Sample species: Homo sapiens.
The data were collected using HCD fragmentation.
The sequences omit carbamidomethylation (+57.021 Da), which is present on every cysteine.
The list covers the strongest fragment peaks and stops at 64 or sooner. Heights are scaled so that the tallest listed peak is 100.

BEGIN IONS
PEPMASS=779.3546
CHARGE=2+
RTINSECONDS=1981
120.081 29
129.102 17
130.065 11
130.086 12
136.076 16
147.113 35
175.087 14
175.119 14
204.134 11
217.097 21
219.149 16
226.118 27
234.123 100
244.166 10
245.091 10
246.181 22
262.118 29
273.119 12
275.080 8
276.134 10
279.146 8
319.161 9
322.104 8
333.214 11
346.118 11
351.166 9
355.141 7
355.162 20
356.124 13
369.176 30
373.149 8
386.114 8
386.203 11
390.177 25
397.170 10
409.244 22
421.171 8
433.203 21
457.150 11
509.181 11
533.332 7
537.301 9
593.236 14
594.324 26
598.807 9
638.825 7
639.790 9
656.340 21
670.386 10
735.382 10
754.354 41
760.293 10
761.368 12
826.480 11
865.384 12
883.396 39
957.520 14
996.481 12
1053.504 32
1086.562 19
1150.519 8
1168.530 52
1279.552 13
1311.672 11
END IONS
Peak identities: imm. F at 120.081, y1-H2O at 129.102, y1-NH3 at 130.086, imm. Y at 136.076, y1 at 147.113, a2 at 234.123, b2-NH3 at 245.091, y2 at 246.181, b2 at 262.118, internal CGG at 275.080, internal FQ at 276.134, internal CGGA at 346.118, b3-NH3 at 373.149, b3 at 390.177, y3 at 409.244, y5 at 537.301, y6 at 594.324, y12-H2O++ at 639.790, y7 at 754.354, y8-H2O at 865.384, y8 at 883.396, y9 at 996.481, y10 at 1053.504, y11-H2O at 1150.519, y11 at 1168.530, y12-NH3 at 1279.552
Top candidate: NFQN[+0.9840]GIECGGAYVK
Probability correct: 99%
Molecular formula: C67H100N18O23S | Calculated monoisotopic mass: 1556.6929 Da | Precursor mass error: +1.1 ppm | Share of listed intensity explained: 56% | Backbone bonds with an ion: 11 of 13 | From protein: Calnexin (CANX, P27824) | Observed mass: 1556.695 Da